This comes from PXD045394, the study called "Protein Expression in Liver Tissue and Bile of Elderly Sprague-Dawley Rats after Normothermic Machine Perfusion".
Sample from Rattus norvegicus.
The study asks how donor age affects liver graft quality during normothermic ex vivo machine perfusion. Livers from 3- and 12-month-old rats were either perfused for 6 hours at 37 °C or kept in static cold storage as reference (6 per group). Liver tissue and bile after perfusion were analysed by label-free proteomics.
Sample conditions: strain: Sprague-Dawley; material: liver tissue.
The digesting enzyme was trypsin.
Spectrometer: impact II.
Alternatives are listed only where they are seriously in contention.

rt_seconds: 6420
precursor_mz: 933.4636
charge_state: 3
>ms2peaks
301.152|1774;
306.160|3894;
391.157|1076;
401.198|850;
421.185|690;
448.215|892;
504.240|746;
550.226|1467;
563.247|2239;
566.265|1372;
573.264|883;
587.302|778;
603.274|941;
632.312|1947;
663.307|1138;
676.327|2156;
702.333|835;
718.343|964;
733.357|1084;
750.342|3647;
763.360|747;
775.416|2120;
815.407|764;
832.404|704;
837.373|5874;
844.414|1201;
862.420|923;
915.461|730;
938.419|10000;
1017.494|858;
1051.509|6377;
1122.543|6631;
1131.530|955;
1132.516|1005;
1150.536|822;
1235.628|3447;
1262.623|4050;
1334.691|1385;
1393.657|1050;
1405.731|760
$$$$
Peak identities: 938.419 y8 | 1122.543 y10 | 1051.509 y9 | 837.373 y7 | 1262.623 b12 | 306.160 y2 | 750.342 y6 | 1235.628 y11 | 563.247 b5 | 676.327 b6 | 301.152 b3 | 550.226 y4 | 1334.691 y12 | 844.414 b8-H2O | 663.307 y5 | 391.157 QFD internal | 1393.657 b13 | 1132.516 b11-NH3 | 1131.530 b11-H2O | 862.420 b8 | 448.215 b4 | 401.198 ASEI internal | 1405.731 y13 | 763.360 b7 | 504.240 QFDI internal | 915.461 b9-H2O | 421.185 y3
Call: TAQFDISVASEIMAVLALTSSLEDMR (prob. 99%)
Modifications: none | Calculated monoisotopic mass: 2797.3878 Da | Share of listed intensity explained: 82% | Bonds covered: 19 of 25